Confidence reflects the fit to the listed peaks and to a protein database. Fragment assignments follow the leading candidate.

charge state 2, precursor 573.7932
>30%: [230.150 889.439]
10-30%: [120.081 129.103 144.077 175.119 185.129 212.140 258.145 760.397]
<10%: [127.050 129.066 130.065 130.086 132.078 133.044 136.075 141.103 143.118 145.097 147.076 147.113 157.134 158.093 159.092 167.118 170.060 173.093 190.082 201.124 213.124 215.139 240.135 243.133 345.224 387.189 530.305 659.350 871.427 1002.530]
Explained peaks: [(175.12, "y1 +R"), (345.22, "y3 +GL"), (530.31, "y5 +NA"), (659.35, "y6 +E"), (760.40, "y7 +T"), (889.44, "y8 +E"), (1002.53, "y9 +L"), (258.15, "b2 +(+57.02)-SL"), (387.19, "b3 +E"), (158.09, "y1-NH3"), (871.43, "y8-H2O"), (240.14, "b2-H2O"), (230.15, "a2"), (129.07, "AG internal"), (215.14, "LE-CO internal"), (243.13, "LE internal")]
Candidates:
1. (+57.02)-SLETENAGLR, fairly high, 85%
Mods: carbamidomethylation on the N-terminus
Elemental formula: C46H79N15O19
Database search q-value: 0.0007
Protein's organism: Homo sapiens

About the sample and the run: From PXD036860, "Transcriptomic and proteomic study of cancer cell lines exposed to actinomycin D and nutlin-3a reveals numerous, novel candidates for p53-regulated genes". The sample was obtained from Homo sapiens. Sample details: strain: A549; time: 48 h; medium: DMEM + 10% FBS 24 h, then serum-free DMEM 24 h. Proteolytic enzyme: trypsin. Acquisition: HCD on Q Exactive.